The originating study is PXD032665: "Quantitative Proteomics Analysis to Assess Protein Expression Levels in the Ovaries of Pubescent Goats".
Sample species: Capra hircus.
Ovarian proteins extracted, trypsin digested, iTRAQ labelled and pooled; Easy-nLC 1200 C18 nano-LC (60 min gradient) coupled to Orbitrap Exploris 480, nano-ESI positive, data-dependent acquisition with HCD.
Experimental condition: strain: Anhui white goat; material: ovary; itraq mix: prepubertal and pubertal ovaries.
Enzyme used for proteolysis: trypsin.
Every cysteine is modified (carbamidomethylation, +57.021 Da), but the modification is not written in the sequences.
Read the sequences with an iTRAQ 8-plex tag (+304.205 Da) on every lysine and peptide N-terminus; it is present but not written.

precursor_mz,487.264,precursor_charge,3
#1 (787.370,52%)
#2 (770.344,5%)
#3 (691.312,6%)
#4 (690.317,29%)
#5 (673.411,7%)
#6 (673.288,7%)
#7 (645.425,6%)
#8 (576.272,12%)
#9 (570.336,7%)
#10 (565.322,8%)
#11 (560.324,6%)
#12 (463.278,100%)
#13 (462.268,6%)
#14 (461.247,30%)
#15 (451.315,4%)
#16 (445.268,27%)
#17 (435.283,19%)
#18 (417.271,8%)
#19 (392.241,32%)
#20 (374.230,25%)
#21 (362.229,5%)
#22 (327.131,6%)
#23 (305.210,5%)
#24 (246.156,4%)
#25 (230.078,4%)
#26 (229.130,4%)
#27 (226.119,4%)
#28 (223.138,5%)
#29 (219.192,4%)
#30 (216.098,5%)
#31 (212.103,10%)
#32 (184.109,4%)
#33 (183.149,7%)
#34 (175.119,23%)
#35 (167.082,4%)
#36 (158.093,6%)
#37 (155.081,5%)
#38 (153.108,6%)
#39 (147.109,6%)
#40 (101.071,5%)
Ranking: {"SAPLPNDSQAR": 0.99}
Mods: only the fixed ones; Molecular formula: C54[13C]7H102N19[15N]O21; Calculated mass: 1458.7734 Da; Protein match: Phosphatidylinositol 5-phosphate 4-kinase type-2 alpha (PIP4K2A, A0A452FNV9); Position in protein: 118-128; Species: Capra hircus; Precursor neutral mass: 1458.770 Da; Stretches of unproven order: P3-L4, S8-Q9
Peak annotations:
#1 (787.370,52%) y7
#2 (770.344,5%) y7-NH3
#3 (691.312,6%) n/a
#4 (690.317,29%) y6
#5 (673.411,7%) b4
#6 (673.288,7%) y6-NH3
#7 (645.425,6%) a4
#8 (576.272,12%) y5
#9 (570.336,7%) n/a
#10 (565.322,8%) n/a
#11 (560.324,6%) n/a
#12 (463.278,100%) b2
#13 (462.268,6%) n/a
#14 (461.247,30%) y4
#15 (451.315,4%) n/a
#16 (445.268,27%) b2-H2O
#17 (435.283,19%) a2
#18 (417.271,8%) n/a
#19 (392.241,32%) b1
#20 (374.230,25%) n/a
#21 (362.229,5%) n/a
#22 (327.131,6%) int PND
#23 (305.210,5%) tag ion
#24 (246.156,4%) y2
#25 (230.078,4%) int ND
#26 (229.130,4%) y2-NH3
#27 (226.119,4%) n/a
#28 (223.138,5%) n/a
#29 (219.192,4%) n/a
#30 (216.098,5%) int SQ
#31 (212.103,10%) int PN
#32 (184.109,4%) int PN-CO
#33 (183.149,7%) n/a
#34 (175.119,23%) y1
#35 (167.082,4%) n/a
#36 (158.093,6%) y1-NH3
#37 (155.081,5%) n/a
#38 (153.108,6%) n/a
#39 (147.109,6%) n/a
#40 (101.071,5%) Imm-Q